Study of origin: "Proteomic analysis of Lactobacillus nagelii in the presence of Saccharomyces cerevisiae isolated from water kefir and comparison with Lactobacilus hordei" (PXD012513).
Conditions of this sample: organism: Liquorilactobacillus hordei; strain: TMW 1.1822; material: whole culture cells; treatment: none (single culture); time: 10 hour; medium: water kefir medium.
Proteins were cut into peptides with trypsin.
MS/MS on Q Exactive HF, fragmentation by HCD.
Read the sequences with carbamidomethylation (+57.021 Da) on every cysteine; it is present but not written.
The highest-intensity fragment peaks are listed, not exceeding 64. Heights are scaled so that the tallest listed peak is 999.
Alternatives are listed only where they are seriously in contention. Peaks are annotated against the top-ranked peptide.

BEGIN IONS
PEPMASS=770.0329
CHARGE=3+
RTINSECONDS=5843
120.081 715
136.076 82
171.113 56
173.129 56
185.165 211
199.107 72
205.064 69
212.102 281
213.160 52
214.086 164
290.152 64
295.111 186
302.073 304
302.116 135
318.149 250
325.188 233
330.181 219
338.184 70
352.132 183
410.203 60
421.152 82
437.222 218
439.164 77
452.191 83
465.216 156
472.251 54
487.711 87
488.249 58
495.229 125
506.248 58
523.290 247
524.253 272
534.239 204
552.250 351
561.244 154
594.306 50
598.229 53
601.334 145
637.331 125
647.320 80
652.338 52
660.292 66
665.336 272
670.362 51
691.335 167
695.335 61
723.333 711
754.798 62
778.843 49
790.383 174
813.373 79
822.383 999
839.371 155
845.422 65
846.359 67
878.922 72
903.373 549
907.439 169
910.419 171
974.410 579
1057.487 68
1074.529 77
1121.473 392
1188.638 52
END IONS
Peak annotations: 660.292 is y5+; 846.359 is y7+ +GE; 903.373 is y8+ +G; 452.191 is y8++; 974.410 is y9+ +A; 487.711 is y9++; 1121.473 is y10+ +F; 561.244 is y10++; 723.333 is y13++ +PNL; 822.383 is y15++ +PT; 878.922 is y16++ +L; 907.439 is y17++ +G; 495.229 is b4+; 552.250 is b5+ +G; 665.336 is b6+ +L; 1074.529 is b10+; 839.371 is y8-CH4SO+; 910.419 is y9-CH4SO+; 1057.487 is y10-CH4SO+; 691.335 is y13-CH4SO++; 790.383 is y15-CH4SO++; 813.373 is y15-H2O++; 330.181 is b3-H2O+; 488.249 is b5-CH4SO+; 534.239 is b5-H2O+; 601.334 is b6-CH4SO+; 647.320 is b6-H2O+; 845.422 is b8-H2O+; 173.129 is a2+; 524.253 is a5+; 171.113 is int. GL; 199.107 is int. PT; 205.064 is int. M[+15.9949]G; 212.102 is int. PN; 295.111 is int. FM[+15.9949]; 318.149 is int. M[+15.9949]GL; 325.188 is int. PNL; 352.132 is int. FM[+15.9949]G; 410.203 is int. PTPN; 439.164 is int. SFM[+15.9949]G; 465.216 is int. FM[+15.9949]GL; 523.290 is int. PTPNL; 120.081 is Imm-F
Possible sequences: {"ISFM[+15.9949]GLPTPNLFAGGENM[+15.9949]HSR": "probable", "LSFM[+15.9949]GLPTPNLFAGGENM[+15.9949]HSR": "unlikely"}
Formula: C100H154N28O31S2
Calculated monoisotopic mass: 2307.0776 Da
Precursor neutral mass: 2307.077 Da
Order taken from the database: I1-M4, P7-T8, P9-N10, G15-E16, N17-R21